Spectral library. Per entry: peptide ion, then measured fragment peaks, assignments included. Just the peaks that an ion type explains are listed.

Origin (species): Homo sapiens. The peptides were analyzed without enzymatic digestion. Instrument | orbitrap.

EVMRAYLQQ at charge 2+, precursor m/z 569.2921
86.097 100 L/I immonium
101.072 42 Q immonium
102.056 23 a1
130.050 63 y1-NH3
136.076 67 Y immonium
147.077 86 y1
201.124 47 a2
229.118 13 b2
242.149 16 internal LQ
257.124 29 y2-H2O
258.108 32 y2-NH3
722.364 14 a6
732.351 43 b6-H2O
750.363 42 b6
835.448 49 a7
845.430 24 b7-H2O
863.450 47 b7
991.502 49 b8
Estimated confidence: almost certain

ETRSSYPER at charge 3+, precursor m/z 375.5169
84.044 3 E-H2O immonium
102.056 3 a1
136.076 100 Y immonium
175.120 26 y1
199.107 3 internal PE-CO
227.103 3 internal PE
286.151 2 y2-H2O
287.137 2 y2-NH3
304.162 12 y2
369.189 7 b3-H2O
383.205 3 y3-H2O
384.188 5 y3-NH3
401.215 92 y3
456.220 5 b4-H2O
498.251 2 y8 2+
533.271 5 a5
543.253 46 b5-H2O
561.263 11 b5
564.281 2 y4
706.312 3 b6-H2O
1124.535 7 prec
Estimated confidence: almost certain

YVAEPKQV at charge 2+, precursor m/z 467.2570
70.065 8 P immonium
72.082 33 V immonium
84.045 6 E-H2O immonium
84.081 6 K-NH3 immonium
101.071 3 Q immonium
102.056 5 E immonium
136.076 95 Y immonium
201.087 4 internal AE
226.155 44 internal PK
228.134 7 y2-H2O
229.119 14 y2-NH3
235.144 100 a2
246.145 11 y2
263.139 20 b2
354.214 13 internal PKQ
374.240 5 y3
454.267 5 y4-NH3
471.293 54 y4
671.373 16 y6
Estimated confidence: almost certain

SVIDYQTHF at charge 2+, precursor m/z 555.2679
86.097 42 L/I immonium
110.072 8 H immonium
120.081 4 F immonium
136.076 4 Y immonium
159.113 100 a2
187.108 32 b2
201.124 4 internal ID-CO
229.119 6 internal ID
239.114 8 internal TH
285.135 2 y2-H2O
303.146 25 y2
404.194 15 y3
514.245 3 y4-H2O
515.225 2 y4-NH3
530.238 1 internal YQTH
532.256 3 y4
677.302 1 y5-H2O
695.315 18 y5
792.340 1 y6-H2O
810.345 24 y6
905.417 1 y7-H2O
923.429 21 y7
Estimated confidence: almost certain

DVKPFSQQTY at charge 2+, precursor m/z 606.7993
84.045 28 Q-NH3 immonium
84.082 64 K-NH3 immonium
101.072 32 Q immonium
120.081 23 F immonium
136.076 55 Y immonium
182.082 88 y1
187.108 100 a2
265.119 8 y2-H2O
283.129 60 y2
332.161 8 internal PFS
373.226 6 internal KPF
393.178 7 y3-H2O
460.220 16 internal PFSQ
587.317 14 b5
674.348 7 b6
802.409 15 b7
852.385 11 y7-H2O
870.405 6 y7
998.504 16 y8
Estimated confidence: almost certain

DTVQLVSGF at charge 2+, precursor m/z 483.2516
84.045 4 Q-NH3 immonium
101.071 4 Q immonium
120.081 66 F immonium
166.086 100 y1
187.108 6 internal VS
189.086 6 a2
199.072 5 b2-H2O
201.124 2 internal TV
213.159 3 internal LV
217.082 8 b2
223.108 39 y2
228.135 12 internal VQ
242.150 6 internal QL
298.140 16 b3-H2O
310.141 20 y3
316.149 7 b3
341.220 10 internal VQL
409.210 4 y4
426.198 2 b4-H2O
444.210 16 b4
539.281 7 b5-H2O
557.294 11 b5
Estimated confidence: almost certain